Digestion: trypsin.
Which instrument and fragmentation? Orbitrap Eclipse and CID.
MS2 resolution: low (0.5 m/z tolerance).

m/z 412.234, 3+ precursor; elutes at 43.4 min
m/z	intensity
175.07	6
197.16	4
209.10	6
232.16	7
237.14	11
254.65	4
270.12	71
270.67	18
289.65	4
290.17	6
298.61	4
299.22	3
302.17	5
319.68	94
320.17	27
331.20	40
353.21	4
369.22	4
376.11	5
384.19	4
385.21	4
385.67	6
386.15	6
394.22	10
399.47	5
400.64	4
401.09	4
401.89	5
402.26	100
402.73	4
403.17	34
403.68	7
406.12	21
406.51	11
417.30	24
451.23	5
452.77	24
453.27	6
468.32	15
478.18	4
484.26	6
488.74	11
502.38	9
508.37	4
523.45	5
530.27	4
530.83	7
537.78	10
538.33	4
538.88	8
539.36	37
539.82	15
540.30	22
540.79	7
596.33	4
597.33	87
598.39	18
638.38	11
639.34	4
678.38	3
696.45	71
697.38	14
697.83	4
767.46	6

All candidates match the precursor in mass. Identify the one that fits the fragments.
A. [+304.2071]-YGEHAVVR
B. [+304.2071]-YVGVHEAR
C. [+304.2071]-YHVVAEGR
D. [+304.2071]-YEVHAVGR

Option D.

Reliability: near certain
Matched peaks: y1 175.07, y2 232.16, y5++ 270.12, y6++ 319.68, y3 331.20, y7++ 384.19, y4 402.26, precursor-H2O+++ 406.51, b4++ 417.30, b5++ 452.77, b1 468.32, b6++ 502.38, b7++ 530.83, y5 539.36, b2 597.33, b2 isotope 598.39, y6 638.38, y6 isotope 639.34, b3-H2O 678.38, b3 696.45, b3 isotope 697.38, y7 767.46